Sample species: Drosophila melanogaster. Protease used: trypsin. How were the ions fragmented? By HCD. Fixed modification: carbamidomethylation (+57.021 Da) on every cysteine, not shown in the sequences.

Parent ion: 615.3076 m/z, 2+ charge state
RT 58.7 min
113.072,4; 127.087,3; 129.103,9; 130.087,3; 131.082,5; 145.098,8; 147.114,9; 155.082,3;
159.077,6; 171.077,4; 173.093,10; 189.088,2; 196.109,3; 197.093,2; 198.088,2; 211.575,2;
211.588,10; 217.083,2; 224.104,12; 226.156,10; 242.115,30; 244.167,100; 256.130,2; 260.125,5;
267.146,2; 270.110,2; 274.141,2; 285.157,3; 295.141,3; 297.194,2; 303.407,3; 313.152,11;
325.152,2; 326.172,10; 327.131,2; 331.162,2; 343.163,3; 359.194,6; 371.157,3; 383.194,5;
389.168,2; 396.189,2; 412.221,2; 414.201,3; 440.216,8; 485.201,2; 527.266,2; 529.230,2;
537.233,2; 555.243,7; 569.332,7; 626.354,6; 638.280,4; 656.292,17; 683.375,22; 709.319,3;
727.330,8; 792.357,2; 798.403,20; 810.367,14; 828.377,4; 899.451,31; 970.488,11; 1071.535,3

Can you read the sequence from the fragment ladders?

In neutral form, the 2+ precursor at m/z 615.3076 has a mass of 1228.601 Da.

y ions read from the C-terminal end; the starting point is water plus a proton (19.018):
y1 147.114: +128.096 = K
y2 244.167: +97.053 = P
y3 359.194: +115.027 = D
y5 569.332: +210.138 = tentatively L/I + P, order unknown
y6 626.354: +57.022 = G
y7 683.375: +57.021 = G
y8 798.403: +115.028 = D
y9 899.451: +101.048 = T
y10 970.488: +71.037 = A
y11 1071.535: +101.047 = T
Last y -> MH+ (whole peptide): 158.07 = tentatively A + S, or G + T, order unknown

b ladder, read from the N-terminal end, beginning with a proton (1.007):
b2 159.077: +158.070 = tentatively A + S, or G + T, order unknown
b3 260.125: +101.048 = T
b4 331.162: +71.037 = A

Result: [158.070]TATDGG[210.138]DPK, incomplete where a mass is shown.

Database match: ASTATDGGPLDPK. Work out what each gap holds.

Gap 158.070 -> AS (158.069)
Gap 210.138 -> PL (210.137)
Calculated mass 1228.594 Da; observed 1228.601 Da.

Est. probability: 99%
Fragment ions: 147.114 -> y1 +K, 244.167 -> y2 +P, 359.194 -> y3 +D, 569.332 -> y5 +PL, 626.354 -> y6 +G, 683.375 -> y7 +G, 798.403 -> y8 +D, 899.451 -> y9 +T, 970.488 -> y10 +A, 1071.535 -> y11 +T, 159.077 -> b2 +AS, 260.125 -> b3 +T, 331.162 -> b4 +A, 129.103 -> y1-H2O, 130.087 -> y1-NH3, 226.156 -> y2-H2O, 527.266 -> y11-H2O^2, 242.115 -> b3-H2O, 313.152 -> b4-H2O, 414.201 -> b5-H2O, 529.230 -> b6-H2O, 131.082 -> a2, 127.087 -> internal GP-CO, 145.098 -> internal TA-CO, 155.082 -> internal GP, 171.077 -> internal ST-H2O, 173.093 -> internal TA, 189.088 -> internal ST, 217.083 -> internal TD, 256.130 -> internal TAT-H2O, 274.141 -> internal TAT, 326.172 -> internal PLD, 327.131 -> internal DGGP, 383.194 -> internal GPLD, 389.168 -> internal TATD